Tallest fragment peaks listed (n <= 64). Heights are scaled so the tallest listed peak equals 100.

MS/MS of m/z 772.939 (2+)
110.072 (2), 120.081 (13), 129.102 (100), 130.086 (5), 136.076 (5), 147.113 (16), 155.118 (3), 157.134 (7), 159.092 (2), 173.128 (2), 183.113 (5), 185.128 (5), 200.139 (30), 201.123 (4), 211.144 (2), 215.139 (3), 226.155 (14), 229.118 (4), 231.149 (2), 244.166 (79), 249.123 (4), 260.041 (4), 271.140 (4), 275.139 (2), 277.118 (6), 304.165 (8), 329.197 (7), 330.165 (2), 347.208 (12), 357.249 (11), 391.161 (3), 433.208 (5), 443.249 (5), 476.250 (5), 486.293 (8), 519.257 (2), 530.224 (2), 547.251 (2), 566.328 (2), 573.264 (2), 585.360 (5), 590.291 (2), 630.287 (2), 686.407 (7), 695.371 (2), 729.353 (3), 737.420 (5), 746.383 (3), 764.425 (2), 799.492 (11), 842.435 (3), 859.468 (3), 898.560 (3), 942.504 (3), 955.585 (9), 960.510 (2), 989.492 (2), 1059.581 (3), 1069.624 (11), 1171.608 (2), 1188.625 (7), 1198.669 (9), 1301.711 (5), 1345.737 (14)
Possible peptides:
1. AKFENGVLTVELPK, probability 0.99
Modifications: none
Molecular formula: C71H117N17O21
Cleavages seen: 13 of 13
Neutral mass: 1543.863 Da
Order taken from the database: none
Matched peaks: 120.081 F immonium, 129.102 y(1)-18, 130.086 y(1)-17, 147.113 y(1), 173.128 int(TV-28), 183.113 b(2)-17, 200.139 b(2), 201.123 int(TV), 211.144 int(LP), 215.139 int(LT), 226.155 y(2)-18, 229.118 int(VE), 244.166 y(2), 249.123 int(FE-28), 271.140 int(NGV), 277.118 int(FE), 329.197 b(3)-18, 330.165 int(TVE), 347.208 b(3), 357.249 y(3), 391.161 int(FEN), 443.249 int(LTVE), 476.250 b(4), 486.293 y(4), 519.257 int(KFEN), 573.264 b(5)-17, 585.360 y(5), 590.291 b(5), 630.287 b(6)-17, 686.407 y(6), 729.353 b(7)-17, 737.420 y(13)^2+, 746.383 b(7), 764.425 parent-17^2+, 799.492 y(7), 842.435 b(8)-17, 859.468 b(8), 898.560 y(8), 942.504 b(9)-18, 955.585 y(9), 960.510 b(9), 1059.581 b(10), 1069.624 y(10), 1171.608 b(11)-17, 1188.625 b(11), 1198.669 y(11), 1301.711 b(12), 1345.737 y(12)

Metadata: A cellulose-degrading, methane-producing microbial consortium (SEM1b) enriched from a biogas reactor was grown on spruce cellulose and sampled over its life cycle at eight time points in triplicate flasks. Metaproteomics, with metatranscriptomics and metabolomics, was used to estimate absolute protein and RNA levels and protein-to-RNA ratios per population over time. Recorded for this sample: organism: SEM1b microbial consortium (Ruminiclostridium thermocellum, Coprothermobacter proteolyticus, Methanothermobacter thermautotrophicus and others); material: cells from culture; medium: spruce cellulose medium; time: 13 h. The proteins were cleaved with trypsin. Instrument used: Q Exactive. Fragmentation used: HCD.